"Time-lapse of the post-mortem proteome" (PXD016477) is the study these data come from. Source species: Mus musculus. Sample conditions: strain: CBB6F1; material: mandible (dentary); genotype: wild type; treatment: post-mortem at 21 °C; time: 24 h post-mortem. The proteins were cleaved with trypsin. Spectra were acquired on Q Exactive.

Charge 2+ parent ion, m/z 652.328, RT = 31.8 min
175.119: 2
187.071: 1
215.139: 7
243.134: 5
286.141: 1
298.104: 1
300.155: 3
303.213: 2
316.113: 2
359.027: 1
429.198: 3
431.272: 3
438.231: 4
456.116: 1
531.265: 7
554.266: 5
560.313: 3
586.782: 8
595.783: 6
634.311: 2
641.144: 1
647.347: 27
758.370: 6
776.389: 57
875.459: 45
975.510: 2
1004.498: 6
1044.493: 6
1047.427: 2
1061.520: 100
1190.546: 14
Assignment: LEGEVESEQKR (99%)
Source protein: Myosin-2 (Myh2, G3UW82) | Protein positions: 1829-1839 | Species: Mus musculus | Cleavage: one end was not made by the enzyme | Residues whose order the peaks leave open: none
Labelled peaks: y(1) = 175.119, y(2) = 303.213, y(3) = 431.272, y(4) = 560.313, y(5) = 647.347, y(6) = 776.389, y(7) = 875.459, y(7)++ = 438.231, y(8) = 1004.498, y(9) = 1061.520, y(9)++ = 531.265, y(10)++ = 595.783, b(2) = 243.134, b(3) = 300.155, b(4) = 429.198, y(6)-H2O = 758.370, y(9)-NH3 = 1044.493, y(10)-H2O++ = 586.782, a(2) = 215.139, int. EG = 187.071, int. GEV = 286.141, int. EGE-H2O = 298.104, int. EGE = 316.113